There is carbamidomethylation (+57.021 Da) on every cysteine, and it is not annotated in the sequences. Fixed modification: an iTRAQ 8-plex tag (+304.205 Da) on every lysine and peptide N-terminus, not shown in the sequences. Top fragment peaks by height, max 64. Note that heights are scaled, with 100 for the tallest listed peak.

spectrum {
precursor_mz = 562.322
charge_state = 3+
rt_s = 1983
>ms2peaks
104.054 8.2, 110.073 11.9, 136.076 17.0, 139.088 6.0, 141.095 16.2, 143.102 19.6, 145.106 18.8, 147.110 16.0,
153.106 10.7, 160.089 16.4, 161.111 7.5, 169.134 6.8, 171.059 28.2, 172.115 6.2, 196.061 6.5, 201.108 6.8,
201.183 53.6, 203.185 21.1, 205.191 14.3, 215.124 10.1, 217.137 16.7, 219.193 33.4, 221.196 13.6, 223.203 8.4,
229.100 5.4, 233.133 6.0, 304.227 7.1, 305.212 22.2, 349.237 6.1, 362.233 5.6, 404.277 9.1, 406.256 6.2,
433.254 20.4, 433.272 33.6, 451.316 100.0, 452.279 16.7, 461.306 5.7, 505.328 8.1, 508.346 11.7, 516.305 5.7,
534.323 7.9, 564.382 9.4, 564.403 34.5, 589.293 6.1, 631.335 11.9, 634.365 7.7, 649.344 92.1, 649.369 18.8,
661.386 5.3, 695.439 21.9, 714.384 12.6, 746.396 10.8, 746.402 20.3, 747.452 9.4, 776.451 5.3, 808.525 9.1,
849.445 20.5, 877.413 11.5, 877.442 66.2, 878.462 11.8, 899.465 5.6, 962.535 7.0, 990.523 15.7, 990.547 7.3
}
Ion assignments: 104.05 immonium M, 305.21 cleaved tag, 433.27 b1, 451.32 y1, 516.31 b2-H2O, 534.32 b2, 564.40 y2, 631.34 b3-H2O, 649.34 b3, 695.44 y3, 746.40 b4, 808.53 y4, 849.45 a5, 877.44 b5, 990.52 b6
First choice: QTDPMIMLK (99%)
Mods: only the fixed ones
Chemical formula: C60[13C]14H129N17[15N]2O20S2
Theoretical neutral mass: 1683.9513 Da
Matched intensity: 43%
Bonds covered: 8 of 8
Species: Mus musculus
Precursor neutral mass: 1683.944 Da
Order not fixed by the main ion series: none

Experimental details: Biological source: Mus musculus. The digestion used trypsin. Instrument for these spectra: TripleTOF 5600.